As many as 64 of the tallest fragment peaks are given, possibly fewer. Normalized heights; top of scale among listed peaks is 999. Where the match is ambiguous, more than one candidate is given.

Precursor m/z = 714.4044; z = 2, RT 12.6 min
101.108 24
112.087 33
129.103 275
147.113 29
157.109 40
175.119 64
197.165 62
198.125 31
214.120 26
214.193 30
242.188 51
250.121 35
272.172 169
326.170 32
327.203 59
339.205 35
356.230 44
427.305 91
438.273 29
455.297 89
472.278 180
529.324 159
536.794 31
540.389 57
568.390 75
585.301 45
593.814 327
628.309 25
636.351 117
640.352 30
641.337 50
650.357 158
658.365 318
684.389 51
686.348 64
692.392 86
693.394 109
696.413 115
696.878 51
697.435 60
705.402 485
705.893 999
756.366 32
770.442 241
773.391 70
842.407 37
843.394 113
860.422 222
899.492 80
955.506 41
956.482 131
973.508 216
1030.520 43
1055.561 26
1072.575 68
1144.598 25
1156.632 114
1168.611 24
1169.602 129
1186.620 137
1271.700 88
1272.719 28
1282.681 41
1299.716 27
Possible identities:
1. KINVLSDETRPR, 99%
PTMs: none; Error: +3.5 ppm; Matched intensity: 76%; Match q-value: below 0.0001; Protein: Putative methylthioribose-1-phosphate isomerase (aIF-2B I, Q6LWT8); Residues: 169-180; Precursor neutral mass: 1426.794 Da; Order taken from the database: T9-R10
Peak annotations: 175.119 -> y1 | 272.172 -> y2 | 529.324 -> y4 | 658.365 -> y5 | 773.391 -> y6 | 860.422 -> y7 | 973.508 -> y8 | 1072.575 -> y9 | 536.794 -> y9^2 | 1186.620 -> y10 | 593.814 -> y10^2 | 1299.716 -> y11 | 650.357 -> y11^2 | 242.188 -> b2 | 356.230 -> b3 | 455.297 -> b4 | 770.442 -> b7 | 899.492 -> b8 | 1156.632 -> b10 | 157.109 -> y1-18 | 640.352 -> y5-18 | 641.337 -> y5-17 | 756.366 -> y6-17 | 842.407 -> y7-18 | 843.394 -> y7-17 | 955.506 -> y8-18 | 956.482 -> y8-17 | 1055.561 -> y9-17 | 1168.611 -> y10-18 | 1169.602 -> y10-17 | 585.301 -> y10-17^2 | 1282.681 -> y11-17 | 339.205 -> b3-17 | 438.273 -> b4-17 | 101.108 -> a1 | 214.193 -> a2 | 427.305 -> a4 | 705.402 -> prec-18^2 | 705.893 -> prec-17^2 | 214.120 -> internal NV | 327.203 -> internal INV | 112.087 -> Imm-R-17

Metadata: Species listed for the study: Nitratidesulfovibrio vulgaris str. Hildenborough and Methanococcus maripaludis S2. Proteins were cut into peptides with trypsin. Fragmentation: HCD; instrument: Orbitrap Exploris 480.